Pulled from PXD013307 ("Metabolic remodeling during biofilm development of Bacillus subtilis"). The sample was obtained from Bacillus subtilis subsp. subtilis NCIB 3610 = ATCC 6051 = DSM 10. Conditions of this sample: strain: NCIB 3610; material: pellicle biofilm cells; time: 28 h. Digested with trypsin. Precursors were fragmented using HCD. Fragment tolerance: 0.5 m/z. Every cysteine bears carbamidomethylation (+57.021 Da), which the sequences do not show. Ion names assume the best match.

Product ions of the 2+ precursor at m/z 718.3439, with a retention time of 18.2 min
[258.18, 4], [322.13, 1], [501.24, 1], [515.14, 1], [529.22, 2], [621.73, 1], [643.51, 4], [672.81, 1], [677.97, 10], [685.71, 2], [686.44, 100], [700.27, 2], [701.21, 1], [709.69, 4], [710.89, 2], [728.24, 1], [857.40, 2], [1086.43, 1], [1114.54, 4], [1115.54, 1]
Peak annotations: 322.13 (y(2)), 857.40 (b(8)), 1114.54 (b(10)), 700.27 (a(7)), 1115.54 (b(10)+i)
Likeliest peptide: RAMAVAQEQEM[Oxidation]R [fairly confident]
Elemental formula: C56H98N20O20S2
Intensity explained: 7%
Bonds covered: 2 of 11
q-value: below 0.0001
Protein: Flotillin-like protein FloA (floA, P54466)
Protein's organism: Bacillus subtilis
Neutral mass: 1434.673 Da
Residues whose order the peaks leave open: R1-E8, Q9-E10, M11-R12